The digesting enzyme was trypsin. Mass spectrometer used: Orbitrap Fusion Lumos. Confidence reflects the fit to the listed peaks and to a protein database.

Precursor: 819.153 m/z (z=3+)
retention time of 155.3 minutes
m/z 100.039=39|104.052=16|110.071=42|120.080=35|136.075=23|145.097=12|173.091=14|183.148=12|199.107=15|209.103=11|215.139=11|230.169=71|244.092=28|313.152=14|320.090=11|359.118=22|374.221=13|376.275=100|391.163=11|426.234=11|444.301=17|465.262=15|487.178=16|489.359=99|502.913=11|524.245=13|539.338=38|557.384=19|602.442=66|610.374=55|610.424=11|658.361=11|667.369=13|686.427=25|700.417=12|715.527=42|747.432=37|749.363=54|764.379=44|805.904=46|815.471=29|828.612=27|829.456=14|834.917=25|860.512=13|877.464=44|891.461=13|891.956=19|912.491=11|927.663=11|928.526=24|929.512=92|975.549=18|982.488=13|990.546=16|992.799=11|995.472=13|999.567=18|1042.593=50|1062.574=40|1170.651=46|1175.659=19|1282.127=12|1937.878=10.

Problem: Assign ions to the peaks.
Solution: y1 (376.28), y2 (489.36), y3 (602.44), y4 (715.53), y5 (828.61), b2 (444.30), b3 (557.38), b4 (686.43), b5 (815.47), b6 (929.51), b7 (1042.59), b8 (1170.65), b6-NH3 (912.49), internal-DQD (359.12), internal-QDQD (487.18), intact tag (230.17)

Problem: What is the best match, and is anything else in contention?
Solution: (+229.16)-TILEENIQDQDVLLLIK(+229.16)
Reliability: 99%